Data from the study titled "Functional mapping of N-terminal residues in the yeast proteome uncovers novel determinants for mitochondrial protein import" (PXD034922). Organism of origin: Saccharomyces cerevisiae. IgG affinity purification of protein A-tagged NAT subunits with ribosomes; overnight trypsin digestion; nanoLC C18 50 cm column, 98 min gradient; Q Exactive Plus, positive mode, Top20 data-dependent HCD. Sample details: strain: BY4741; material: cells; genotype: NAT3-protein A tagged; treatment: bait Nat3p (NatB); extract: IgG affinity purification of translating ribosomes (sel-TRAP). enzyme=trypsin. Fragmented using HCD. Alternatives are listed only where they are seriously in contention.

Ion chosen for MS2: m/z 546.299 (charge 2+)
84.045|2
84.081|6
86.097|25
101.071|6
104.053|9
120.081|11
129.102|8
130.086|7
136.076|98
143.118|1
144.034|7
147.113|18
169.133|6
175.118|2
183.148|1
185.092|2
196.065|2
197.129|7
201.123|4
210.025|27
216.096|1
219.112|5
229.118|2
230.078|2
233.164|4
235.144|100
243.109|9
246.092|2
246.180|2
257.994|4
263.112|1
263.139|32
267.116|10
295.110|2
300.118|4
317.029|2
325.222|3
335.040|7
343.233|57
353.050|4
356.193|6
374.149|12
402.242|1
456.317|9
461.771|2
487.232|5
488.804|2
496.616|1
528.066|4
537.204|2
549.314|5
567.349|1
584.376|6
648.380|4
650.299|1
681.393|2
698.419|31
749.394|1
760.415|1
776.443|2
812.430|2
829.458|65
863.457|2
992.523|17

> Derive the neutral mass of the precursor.
1090.583 Da, calculated as (m/z − 1.00728) × 2.

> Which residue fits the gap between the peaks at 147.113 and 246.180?
The residue mass of valine (V) is 99.068, which matches the gap of 99.067.

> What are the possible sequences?
VYMNQLPVK
How sure: very strong, 99%

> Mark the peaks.
235.144 = a2, 136.076 = Imm-Y, 829.458 = y7, 343.233 = y3, 263.139 = b2, 698.419 = y6, 86.097 = Imm-L/I, 147.113 = y1, 992.523 = y8, 374.149 = internal MNQ, 267.116 = internal YM-CO, 104.053 = Imm-M, 243.109 = internal NQ, 456.317 = y4, 129.102 = y1-H2O, 197.129 = internal PV, 130.086 = y1-NH3, 169.133 = internal PV-CO, 356.193 = internal NQL, 84.081 = Imm-K-NH3, 584.376 = y5, 101.071 = Imm-Q, 487.232 = internal MNQL, 325.222 = y3-H2O, 246.180 = y2, 812.430 = y7-NH3, 295.110 = internal YM, 681.393 = y6-NH3, 84.045 = Imm-Q-NH3, 246.092 = internal MN, 567.349 = y5-NH3

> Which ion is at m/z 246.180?
The signal at m/z 246.180 is annotated y2: the last 2 residues (VK), charge 1+.

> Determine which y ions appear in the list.
y1, y2, y3, y4, y5, y6, y7 and y8.

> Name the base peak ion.
The ion a2 accounts for m/z 235.144: the first 2 residues (VY), charge 1+, minus CO.

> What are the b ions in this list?
b2.